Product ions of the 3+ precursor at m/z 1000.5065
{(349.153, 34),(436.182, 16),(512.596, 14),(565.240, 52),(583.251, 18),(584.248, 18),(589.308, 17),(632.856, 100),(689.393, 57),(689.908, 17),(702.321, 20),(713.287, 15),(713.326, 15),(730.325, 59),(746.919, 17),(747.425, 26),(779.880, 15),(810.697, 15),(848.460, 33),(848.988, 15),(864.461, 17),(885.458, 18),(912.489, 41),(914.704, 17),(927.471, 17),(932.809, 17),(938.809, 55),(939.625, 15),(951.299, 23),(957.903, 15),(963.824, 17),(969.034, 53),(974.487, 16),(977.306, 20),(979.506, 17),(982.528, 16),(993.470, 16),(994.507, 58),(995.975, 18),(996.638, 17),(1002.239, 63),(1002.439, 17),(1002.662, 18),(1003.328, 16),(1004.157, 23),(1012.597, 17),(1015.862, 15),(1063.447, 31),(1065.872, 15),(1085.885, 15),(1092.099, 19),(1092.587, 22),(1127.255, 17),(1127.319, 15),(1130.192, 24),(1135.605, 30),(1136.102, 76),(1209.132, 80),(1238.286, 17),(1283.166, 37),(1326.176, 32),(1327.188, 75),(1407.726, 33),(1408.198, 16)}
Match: GQYSFFSM(+15.99)VIQGFNLPNSQIRPLPDK
Confidence: strong, 90%
Modifications: oxidation on M8 | Monoisotopic mass: 2998.5011 Da | Error: -1.1 ppm | Explained intensity: 51% | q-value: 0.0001 | Neutral mass: 2998.498 Da
Fragment ions: y(11)++ at 632.856; y(21)++ at 1209.132; y(20)++ M+1 at 1136.102; b(6) at 730.325; precursor-H2O+++ at 994.507; y(12)++ at 689.393; y(24)+++ at 938.809; y(17)++ at 969.034; b(5)-H2O at 565.240; y(16)++ at 912.489; b(3) at 349.153; y(15)++ at 848.460; y(24)++ at 1407.726; y(23)++ at 1326.176; b(9) at 1063.447; y(20)++ at 1135.605; a(6) at 702.321; y(19)++ at 1092.099; b(5) at 583.251; b(4) at 436.182; b(6)-NH3 at 713.287

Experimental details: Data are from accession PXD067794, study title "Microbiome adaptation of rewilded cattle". Sample from Bos taurus. Peptides were generated by digestion with trypsin. What were the spectra measured on? timsTOF Pro.